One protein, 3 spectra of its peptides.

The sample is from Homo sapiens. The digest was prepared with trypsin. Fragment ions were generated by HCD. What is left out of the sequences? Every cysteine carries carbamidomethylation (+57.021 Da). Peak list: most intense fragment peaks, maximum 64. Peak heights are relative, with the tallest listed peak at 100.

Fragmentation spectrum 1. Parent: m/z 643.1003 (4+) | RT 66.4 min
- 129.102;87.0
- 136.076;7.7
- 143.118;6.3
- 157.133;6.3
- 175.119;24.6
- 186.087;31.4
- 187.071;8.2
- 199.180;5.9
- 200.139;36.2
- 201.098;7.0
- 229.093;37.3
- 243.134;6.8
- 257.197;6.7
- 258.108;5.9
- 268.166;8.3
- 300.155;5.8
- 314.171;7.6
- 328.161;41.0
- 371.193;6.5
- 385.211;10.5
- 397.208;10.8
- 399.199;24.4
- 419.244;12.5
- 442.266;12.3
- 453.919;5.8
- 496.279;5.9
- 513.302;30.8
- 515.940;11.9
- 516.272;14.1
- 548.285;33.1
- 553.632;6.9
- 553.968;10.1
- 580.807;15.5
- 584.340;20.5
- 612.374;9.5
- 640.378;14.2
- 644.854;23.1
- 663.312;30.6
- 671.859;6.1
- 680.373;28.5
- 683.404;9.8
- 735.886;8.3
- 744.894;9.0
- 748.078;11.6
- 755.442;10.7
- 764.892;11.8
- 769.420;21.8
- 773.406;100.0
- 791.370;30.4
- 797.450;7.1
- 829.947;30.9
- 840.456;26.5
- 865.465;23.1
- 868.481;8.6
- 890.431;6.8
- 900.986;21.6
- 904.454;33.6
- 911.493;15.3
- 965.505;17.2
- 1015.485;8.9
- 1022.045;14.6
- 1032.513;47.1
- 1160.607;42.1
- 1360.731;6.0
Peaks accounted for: 175.119 is y1, 419.244 is y3, 548.285 is y4, 663.312 is y5, 791.370 is y6, 904.454 is y7, 1032.513 is y8, 1160.607 is y9, 580.807 is y9 2+, 644.854 is y10 2+, 680.373 is y11 2+, 453.919 is y11 3+, 744.894 is y12 2+, 773.406 is y13 2+, 515.940 is y13 3+, 829.947 is y14 2+, 553.632 is y14 3+, 865.465 is y15 2+, 900.986 is y16 2+, 965.505 is y17 2+, 1022.045 is y18 2+, 748.078 is y20 3+, 229.093 is b2, 328.161 is b3, 399.199 is b4, 640.378 is b6, 769.420 is b7, 385.211 is b7 2+, 840.456 is b8, 911.493 is b9, 1015.485 is y8-NH3, 671.859 is y11-NH3 2+, 735.886 is y12-H2O 2+, 764.892 is y13-NH3 2+, 201.098 is a2, 187.071 is internal GE, 200.139 is internal AK, 243.134 is internal LE, 257.197 is internal KK, 258.108 is internal GEA, 300.155 is internal LGE, 314.171 is internal LEA, 371.193 is internal ALGE, 442.266 is internal AKLE, 516.272 is y13 3+ iso1, 553.968 is y14 3+ iso1
Sequence: (+43.01)-GQVAKLEAALGEAKKQLQDEMLR
Match confidence: almost certain, 99%
Close rivals: none close

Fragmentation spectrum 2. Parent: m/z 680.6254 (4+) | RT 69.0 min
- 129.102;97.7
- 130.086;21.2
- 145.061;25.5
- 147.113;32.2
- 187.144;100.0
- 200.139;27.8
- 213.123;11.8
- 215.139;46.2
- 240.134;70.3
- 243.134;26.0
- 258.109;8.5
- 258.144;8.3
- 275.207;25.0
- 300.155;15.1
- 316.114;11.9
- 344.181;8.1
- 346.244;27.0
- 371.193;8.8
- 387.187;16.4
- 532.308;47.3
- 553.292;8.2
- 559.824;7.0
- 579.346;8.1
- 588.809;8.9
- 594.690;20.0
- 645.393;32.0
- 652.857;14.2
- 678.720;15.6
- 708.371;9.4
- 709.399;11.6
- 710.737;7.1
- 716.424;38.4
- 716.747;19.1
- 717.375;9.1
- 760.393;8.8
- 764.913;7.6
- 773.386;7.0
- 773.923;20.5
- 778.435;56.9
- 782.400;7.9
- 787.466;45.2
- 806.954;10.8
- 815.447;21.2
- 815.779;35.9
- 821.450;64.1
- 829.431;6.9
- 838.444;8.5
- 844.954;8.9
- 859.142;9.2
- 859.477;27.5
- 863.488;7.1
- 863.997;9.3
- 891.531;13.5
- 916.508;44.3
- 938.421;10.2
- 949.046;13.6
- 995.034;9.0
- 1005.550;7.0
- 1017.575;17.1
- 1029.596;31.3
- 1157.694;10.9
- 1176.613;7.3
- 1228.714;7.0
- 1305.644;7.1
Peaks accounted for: 147.113 is y1, 275.207 is y2, 346.244 is y3, 532.308 is y5, 645.393 is y6, 716.424 is y7, 787.466 is y8, 916.508 is y9, 1029.596 is y10, 1157.694 is y11, 579.346 is y11 2+, 1228.714 is y12, 891.531 is y17 2+, 594.690 is y17 3+, 949.046 is y18 2+, 1017.575 is y19 2+, 678.720 is y19 3+, 778.435 is y22 3+, 821.450 is y23 3+, 859.142 is y24 3+, 145.061 is b1, 258.144 is b2, 387.187 is b3, 938.421 is b8, 129.102 is y1-H2O, 130.086 is y1-NH3, 240.134 is b2-H2O, 773.386 is b14-NH3 2+, 200.139 is internal AK, 215.139 is internal LE-CO, 243.134 is internal LE, 258.109 is internal GEA, 300.155 is internal LEG, 316.114 is internal EGE, 371.193 is internal ALGE, 859.477 is y24 3+ iso1
Sequence: (+43.01)-TLEGELHDLRGQVAKLEAALGEAKK
Match confidence: almost certain, 99%
Close rivals: none close

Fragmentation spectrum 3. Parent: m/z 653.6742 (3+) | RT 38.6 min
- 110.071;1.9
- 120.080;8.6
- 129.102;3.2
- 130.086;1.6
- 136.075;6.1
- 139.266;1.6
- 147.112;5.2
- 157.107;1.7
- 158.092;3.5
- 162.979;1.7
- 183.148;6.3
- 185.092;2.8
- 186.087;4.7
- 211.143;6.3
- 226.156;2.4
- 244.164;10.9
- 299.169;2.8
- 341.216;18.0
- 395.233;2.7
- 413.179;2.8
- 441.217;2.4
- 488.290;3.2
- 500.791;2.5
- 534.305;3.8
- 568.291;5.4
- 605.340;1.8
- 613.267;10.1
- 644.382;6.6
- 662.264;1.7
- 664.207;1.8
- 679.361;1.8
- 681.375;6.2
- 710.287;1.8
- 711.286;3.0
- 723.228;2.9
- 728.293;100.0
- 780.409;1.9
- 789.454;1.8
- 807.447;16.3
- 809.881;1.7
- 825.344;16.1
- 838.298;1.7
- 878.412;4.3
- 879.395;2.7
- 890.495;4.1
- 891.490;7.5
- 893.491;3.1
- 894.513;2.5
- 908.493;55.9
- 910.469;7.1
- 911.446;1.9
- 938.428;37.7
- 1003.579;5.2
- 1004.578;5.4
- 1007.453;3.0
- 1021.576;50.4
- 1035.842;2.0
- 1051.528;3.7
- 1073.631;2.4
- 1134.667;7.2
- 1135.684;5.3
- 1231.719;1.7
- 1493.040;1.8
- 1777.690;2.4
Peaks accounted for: 147.112 is y1, 244.164 is y2, 341.216 is y3, 488.290 is y4, 644.382 is y5, 807.447 is y6, 908.493 is y7, 1021.576 is y8, 1134.667 is y9, 1231.719 is y10, 441.217 is b3, 613.267 is b5, 728.293 is b6, 825.344 is b7, 413.179 is b7 2+, 938.428 is b8, 129.102 is y1-H2O, 130.086 is y1-NH3, 226.156 is y2-H2O, 890.495 is y7-H2O, 1003.579 is y8-H2O, 710.287 is b6-H2O, 183.148 is internal PL-CO, 211.143 is internal PL, 120.080 is Imm-F, 136.075 is Imm-Y, 1004.578 is y8-H2O iso1
Sequence: (+42.01)-RQNGDDPLLTYRFPPK
Match confidence: almost certain, 99%
Close rivals: none close

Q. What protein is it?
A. Prelamin-A/C (LMNA, P02545).

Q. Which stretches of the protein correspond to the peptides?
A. TLEGELHDLRGQVAKLEAALGEAKK (157-181), GQVAKLEAALGEAKKQLQDEMLR (167-189), RQNGDDPLLTYRFPPK (471-486).

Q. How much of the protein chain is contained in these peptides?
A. 49 of 664 residues, which is 7%.